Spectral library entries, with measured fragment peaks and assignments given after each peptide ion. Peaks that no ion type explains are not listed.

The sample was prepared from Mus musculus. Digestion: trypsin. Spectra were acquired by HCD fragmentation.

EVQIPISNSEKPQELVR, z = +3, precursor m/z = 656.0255
101.071; 24 "imm(Q)" / 102.055; 3 "a1" / 175.119; 11 "y1" / 201.123; 25 "a2" / 211.108; 12 "b2-H2O" / 229.119; 7 "b2" / 298.175; 4 "internal PIS" / 339.166; 44 "b3-H2O" / 357.177; 24 "b3" / 387.270; 3 "y3" /
412.218; 3 "internal PISN" / 600.319; 3 "y10++" / 628.294; 4 "internal PISNSE" / 643.839; 33 "y11++" / 700.380; 8 "y12++" / 739.899; 6 "y13-H2O++" / 740.396; 12 "y13-NH3++" / 741.427; 31 "y6" / 748.907; 100 "y13++" / 805.450; 10 "y14++" /
860.966; 5 "y15-NH3++" / 869.529; 8 "y7" / 998.559; 4 "y8" / 1085.592; 6 "y9" / 1199.631; 3 "y10" / 1286.673; 9 "y11"
Conf.: 0.99